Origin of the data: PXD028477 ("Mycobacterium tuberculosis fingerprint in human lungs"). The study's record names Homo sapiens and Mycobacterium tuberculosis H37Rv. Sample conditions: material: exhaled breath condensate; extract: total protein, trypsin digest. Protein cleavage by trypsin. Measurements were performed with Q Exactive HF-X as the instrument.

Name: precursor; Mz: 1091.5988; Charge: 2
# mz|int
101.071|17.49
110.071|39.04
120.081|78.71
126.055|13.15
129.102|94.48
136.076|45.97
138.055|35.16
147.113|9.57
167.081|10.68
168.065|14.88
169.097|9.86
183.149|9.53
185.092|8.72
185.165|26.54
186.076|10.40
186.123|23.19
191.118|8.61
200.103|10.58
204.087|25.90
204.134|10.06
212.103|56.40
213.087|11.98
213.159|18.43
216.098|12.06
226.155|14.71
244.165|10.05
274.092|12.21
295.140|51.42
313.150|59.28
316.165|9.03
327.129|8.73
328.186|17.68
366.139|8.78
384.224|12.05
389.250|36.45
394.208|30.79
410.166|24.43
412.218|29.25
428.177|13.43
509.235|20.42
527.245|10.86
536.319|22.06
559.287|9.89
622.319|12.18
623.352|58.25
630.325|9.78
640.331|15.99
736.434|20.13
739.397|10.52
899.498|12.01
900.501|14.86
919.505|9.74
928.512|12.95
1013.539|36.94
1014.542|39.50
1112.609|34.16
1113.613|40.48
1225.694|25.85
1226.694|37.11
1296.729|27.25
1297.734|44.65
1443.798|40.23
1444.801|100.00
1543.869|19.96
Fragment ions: y1 147.113 | y2 204.134 | y3 389.250 | y4 536.319 | y5 623.352 | y6 736.434 | y7 899.498 | y8 1013.539 | y9 1112.609 | y10 1225.694 | y11 1296.729 | y12 1443.798 | b2 213.159 | b3 328.186 | b6 640.331 | b7 739.397 | y1-H2O 129.102 | y2-H2O 186.123 | b6-H2O 622.319 | a2 185.165 | internal-PNT-H2O 295.140 | internal-PNT 313.150 | internal-DPN 327.129 | internal-PNTV 412.218 | internal-DPNT 428.177 | internal-PNTVF 559.287 | internal-PNTVFA 630.325 | F immonium 120.081 | Y immonium 136.076 | y8 M+1 1014.542 | y9 M+1 1113.613 | y10 M+1 1226.694
First choice: VLDPNTVFALVNYISFK(cam)GK, fairly high, 90%
Mods: carbamidomethylation on K17; Molecular formula: C103H160N24O28; Precursor mass error: -0.2 ppm; Backbone bonds with an ion: 15 of 18; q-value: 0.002; Species: Bos taurus; Residues whose order the peaks leave open: V1-L2, P4-T6